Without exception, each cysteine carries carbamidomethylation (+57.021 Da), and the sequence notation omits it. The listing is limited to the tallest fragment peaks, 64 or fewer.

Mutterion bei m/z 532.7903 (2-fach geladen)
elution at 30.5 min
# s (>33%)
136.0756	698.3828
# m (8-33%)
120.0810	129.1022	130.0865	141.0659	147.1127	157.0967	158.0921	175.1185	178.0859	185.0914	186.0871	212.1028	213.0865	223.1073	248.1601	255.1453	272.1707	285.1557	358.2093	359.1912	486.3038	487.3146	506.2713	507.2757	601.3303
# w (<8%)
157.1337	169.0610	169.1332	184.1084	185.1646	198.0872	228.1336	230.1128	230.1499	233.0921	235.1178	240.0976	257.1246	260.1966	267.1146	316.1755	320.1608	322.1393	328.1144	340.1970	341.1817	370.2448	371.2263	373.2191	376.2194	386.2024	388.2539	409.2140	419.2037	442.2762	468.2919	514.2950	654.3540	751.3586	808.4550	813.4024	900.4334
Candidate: NAATGYVQIK (high)
Elemental formula: C47H77N13O15
Monoisotopic mass: 1063.5662 Da
Backbone bonds with an ion: 5 of 9
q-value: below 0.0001
From protein: Exported protein (PMI2361, B4EW49)
Location: 61-70
Taxon: Proteus mirabilis
Order taken from the database: N1-A2, T4-V7
Ion assignments: 129.1022 = y1-H2O; 130.0865 = y1-NH3; 136.0756 = imm Y; 147.1127 = y1; 158.0921 = a2; 169.0610 = b2-NH3; 186.0871 = b2; 212.1028 = ATG-H2O internal; 230.1128 = ATG internal; 240.0976 = b3-NH3; 257.1246 = b3; 260.1966 = y2; 320.1608 = GYV internal; 322.1393 = TGY internal; 370.2448 = y3-H2O; 371.2263 = y3-NH3; 388.2539 = y3; 808.4550 = y7
Another precursor seems to contribute: YSDPDLTPR/2 at m/z 532.26, with 175.1185 = y1; 272.1707 = y2; 373.2191 = y3; 486.3038 = y4; 601.3303 = y5; 698.3828 = y6

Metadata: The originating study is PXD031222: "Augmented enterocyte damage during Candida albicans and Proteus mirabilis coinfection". The study covers Candida albicans and Proteus mirabilis HI4320. Experimental condition: strain: HI4320; medium: KBM cell culture medium; treatment: none (unconditioned medium); time: 5 h. Enzymatic digestion was performed using trypsin. Run on Q Exactive HF.